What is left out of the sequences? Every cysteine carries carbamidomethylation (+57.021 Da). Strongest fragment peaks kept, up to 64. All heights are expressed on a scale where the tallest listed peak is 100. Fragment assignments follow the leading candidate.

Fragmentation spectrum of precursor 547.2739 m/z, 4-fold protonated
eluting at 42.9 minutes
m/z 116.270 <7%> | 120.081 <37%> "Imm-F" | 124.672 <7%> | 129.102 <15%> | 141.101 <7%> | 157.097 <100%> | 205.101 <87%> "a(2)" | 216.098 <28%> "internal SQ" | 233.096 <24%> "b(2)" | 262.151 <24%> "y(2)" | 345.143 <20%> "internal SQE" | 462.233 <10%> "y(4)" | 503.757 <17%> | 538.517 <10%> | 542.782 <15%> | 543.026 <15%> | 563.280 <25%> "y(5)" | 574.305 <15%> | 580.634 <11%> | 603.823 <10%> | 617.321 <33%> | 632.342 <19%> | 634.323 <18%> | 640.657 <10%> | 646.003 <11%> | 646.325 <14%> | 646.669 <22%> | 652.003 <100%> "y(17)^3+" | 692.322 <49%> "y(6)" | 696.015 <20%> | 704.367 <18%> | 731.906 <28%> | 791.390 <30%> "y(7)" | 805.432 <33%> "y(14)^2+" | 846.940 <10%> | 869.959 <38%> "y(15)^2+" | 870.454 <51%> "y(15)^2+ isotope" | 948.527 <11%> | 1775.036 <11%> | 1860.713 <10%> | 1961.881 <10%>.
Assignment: TMSQEFSKLQSKVETAESR (almost certain)
Modifications: none | Elemental formula: C91H152N26O34S | Precursor error: -0.9 ppm | Backbone bonds with an ion: 8 of 18 | Protein's organism: Homo sapiens | Observed mass: 2185.066 Da | Order not fixed by the main ion series: T1-M2, S3-Q4, F6-K12, A16-E17, S18-R19

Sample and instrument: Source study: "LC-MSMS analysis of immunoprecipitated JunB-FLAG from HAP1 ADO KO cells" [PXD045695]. Sample species: Homo sapiens. Digestion of the proteins employed trypsin. These are HCD spectra acquired on Orbitrap Eclipse.